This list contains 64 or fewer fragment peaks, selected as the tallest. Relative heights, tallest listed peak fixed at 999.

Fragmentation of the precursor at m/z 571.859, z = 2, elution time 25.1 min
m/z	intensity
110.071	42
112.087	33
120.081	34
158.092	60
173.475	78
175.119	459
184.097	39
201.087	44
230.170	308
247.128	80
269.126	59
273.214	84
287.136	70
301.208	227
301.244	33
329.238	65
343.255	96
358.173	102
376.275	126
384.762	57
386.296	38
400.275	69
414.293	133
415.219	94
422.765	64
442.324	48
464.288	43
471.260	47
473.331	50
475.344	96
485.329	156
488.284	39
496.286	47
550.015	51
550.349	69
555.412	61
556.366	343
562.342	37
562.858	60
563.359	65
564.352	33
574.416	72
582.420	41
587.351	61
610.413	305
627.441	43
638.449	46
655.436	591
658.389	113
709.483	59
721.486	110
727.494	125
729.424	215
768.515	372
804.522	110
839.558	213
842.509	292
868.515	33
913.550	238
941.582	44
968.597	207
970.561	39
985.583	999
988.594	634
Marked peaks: 112.09 = imm R-NH3, 158.09 = y1-NH3, 175.12 = y1, 201.09 = int(AE), 230.17 = cleaved tag, 273.21 = a1, 287.14 = y2-NH3, 301.21 = b1, 358.17 = y3-NH3, 386.30 = a2, 414.29 = b2, 471.26 = y4-NH3, 485.33 = b3, 488.28 = y4, 556.37 = b4, 562.86 = p-H2O++, 563.36 = p-H2O++ iso1, 587.35 = y5, 627.44 = a5, 655.44 = b5, 658.39 = y6, 729.42 = y7, 768.52 = b6, 839.56 = b7, 842.51 = y8, 968.60 = b8
Peptide call: [TMT6plex]-ALAAVLAER (99%)
Mods: a TMT 6/10/11-plex tag on the N-terminus | Chemical formula: C48[13C]4H92N13[15N]O14 | Theoretical neutral mass: 1141.7022 Da | Backbone bonds with an ion: 8 of 8

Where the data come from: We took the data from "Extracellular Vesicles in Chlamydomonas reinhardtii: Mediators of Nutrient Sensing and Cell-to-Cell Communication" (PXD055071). Source species: Chlamydomonas reinhardtii. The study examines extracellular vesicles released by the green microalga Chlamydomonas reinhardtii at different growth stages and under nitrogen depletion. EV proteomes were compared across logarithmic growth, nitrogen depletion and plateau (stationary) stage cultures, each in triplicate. Conditions of this sample: material: extracellular vesicles from culture medium. Proteins were digested with trypsin. Fragment spectra were generated by HCD and measured on Orbitrap Fusion.